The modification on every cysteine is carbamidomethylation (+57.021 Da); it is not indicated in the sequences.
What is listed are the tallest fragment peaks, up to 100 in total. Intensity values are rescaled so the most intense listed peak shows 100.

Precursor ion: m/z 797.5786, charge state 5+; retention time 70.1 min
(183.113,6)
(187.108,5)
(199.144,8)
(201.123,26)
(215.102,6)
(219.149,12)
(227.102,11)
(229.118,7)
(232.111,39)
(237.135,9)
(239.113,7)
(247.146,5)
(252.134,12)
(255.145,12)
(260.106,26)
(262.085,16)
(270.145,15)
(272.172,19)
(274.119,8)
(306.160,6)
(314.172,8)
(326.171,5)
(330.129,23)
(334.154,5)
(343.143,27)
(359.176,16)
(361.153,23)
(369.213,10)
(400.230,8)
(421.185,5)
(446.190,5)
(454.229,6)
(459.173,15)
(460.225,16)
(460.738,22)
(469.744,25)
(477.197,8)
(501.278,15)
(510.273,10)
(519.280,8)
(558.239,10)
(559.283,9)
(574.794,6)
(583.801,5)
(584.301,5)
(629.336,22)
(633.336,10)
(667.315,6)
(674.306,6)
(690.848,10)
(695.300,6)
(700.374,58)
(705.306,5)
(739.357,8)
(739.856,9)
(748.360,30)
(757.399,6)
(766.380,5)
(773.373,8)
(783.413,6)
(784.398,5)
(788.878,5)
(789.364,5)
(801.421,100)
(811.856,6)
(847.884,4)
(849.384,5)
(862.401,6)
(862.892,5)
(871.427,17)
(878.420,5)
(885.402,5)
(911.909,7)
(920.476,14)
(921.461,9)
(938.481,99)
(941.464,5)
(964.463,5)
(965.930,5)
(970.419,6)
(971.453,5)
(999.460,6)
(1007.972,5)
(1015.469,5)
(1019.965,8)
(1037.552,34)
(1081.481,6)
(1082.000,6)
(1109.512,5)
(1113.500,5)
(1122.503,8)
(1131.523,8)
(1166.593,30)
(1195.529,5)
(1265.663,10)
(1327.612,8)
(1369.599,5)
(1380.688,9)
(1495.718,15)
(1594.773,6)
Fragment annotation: y(7) 801.421; y(8) 938.481; y(6) 700.374; internal CV-28 232.111; y(9) 1037.552; y(13)^2 748.360; y(10) 1166.593; b(3)-18 343.143; internal CV 260.106; b(2) 201.123; y(8)^2 469.744; internal VDD 330.129; b(3) 361.153; y(8)-18^2 460.738; y(5) 629.336; y(2) 272.172; y(15)^2 871.427; b(4) 460.225; internal TC 262.085; internal CVV 359.176; y(13) 1495.718; internal DDVE 459.173; y(4) 501.278; y(8)-18 920.476; internal FV-28 219.149; y(2)-17 255.145; y(11)^2 633.336; y(9)-18^2 510.273; y(11) 1265.663; y(12)^2 690.848; y(12) 1380.688; internal VH 237.135; y(13)-17^2 739.856; y(8)-17 921.461; b(5) 559.283; y(9)^2 519.280; b(18)-18^2 1019.965; internal VV 199.144; internal VVD 314.172; b(7) 773.373; internal FVDD 477.197; y(3) 400.230; internal SW 274.119; y(13)-18^2 739.357; internal DI 229.118; internal HT 239.113; b(16)^2 911.909; b(2)-18 183.113; internal VD 215.102; y(10)-18^2 574.794; y(7)-18 783.413; internal WF-28 306.160; y(14) 1594.773; y(17)-17^2 999.460; y(17)^2 1007.972; y(16)^2 964.463; internal SKDD 446.190; internal VD-28 187.108; b(19)-17^2 1113.500; y(14)-18^2 788.878; y(7)-17 784.398; internal WF 334.154; b(20)^2 1195.529; y(28)^3 1109.512; internal FSW 421.185; y(10)^2 isotope 584.301; internal FV 247.146; y(10)^2 583.801; b(15)^2 847.884
Sequences that fit:
1) VTCVVVDISKDDPEVQFSWFVDDVEVHTAQTQPR plus a potassium ion in place of a proton (+37.956 Da), site not determined - very likely, 90%

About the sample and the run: The proteins underwent trypsin digestion. The fragmentation method was HCD, and the measurements were made on Q Exactive.